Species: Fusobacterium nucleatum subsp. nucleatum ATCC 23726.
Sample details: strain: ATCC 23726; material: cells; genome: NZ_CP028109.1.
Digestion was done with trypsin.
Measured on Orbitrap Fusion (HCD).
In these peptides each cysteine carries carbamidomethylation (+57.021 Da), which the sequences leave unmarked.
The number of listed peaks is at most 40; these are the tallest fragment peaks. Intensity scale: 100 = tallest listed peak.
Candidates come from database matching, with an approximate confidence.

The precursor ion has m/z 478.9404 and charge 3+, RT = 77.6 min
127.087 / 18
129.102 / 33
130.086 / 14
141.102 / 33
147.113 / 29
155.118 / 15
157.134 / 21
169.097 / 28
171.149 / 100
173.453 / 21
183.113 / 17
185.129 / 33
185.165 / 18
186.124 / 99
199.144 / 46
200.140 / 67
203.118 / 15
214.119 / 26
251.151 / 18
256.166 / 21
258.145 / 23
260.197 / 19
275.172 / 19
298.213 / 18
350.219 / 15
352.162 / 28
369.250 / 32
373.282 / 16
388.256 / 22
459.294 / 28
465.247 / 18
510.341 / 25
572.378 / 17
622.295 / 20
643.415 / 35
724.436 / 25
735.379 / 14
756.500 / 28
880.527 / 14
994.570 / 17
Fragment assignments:
ion	m/z
y_1-H2O	129.10
y_1-NH3	130.09
y_1	147.11
a_2	186.12
b_2	214.12
y_2	260.20
int. VHI	350.22
int. DVH	352.16
y_3	373.28
int. DVHI	465.25
y_4	510.34
y_6	724.44
y_8	880.53
y_9	994.57
Best candidate: NVNINGVDVHILK
Estimated confidence: 99%
Modified residues: none; Calculated monoisotopic mass: 1433.7991 Da; Explained intensity: 34%; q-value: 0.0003; Protein match: Glycosyltransferase, group 1 family protein (HMPREF0397_1952, D5RFG7); Residues: 61-73; Neutral mass: 1433.799 Da; Residues the ladder does not order: N1-V2, N3-I4, G6-V7, D8-V9
Probably mixed in: VVIAIALQK (2+, m/z 477.82): b_2 199.14, y_2 275.17, y_3 388.26, y_4 459.29, y_5 572.38, y_6 643.42, y_7 756.50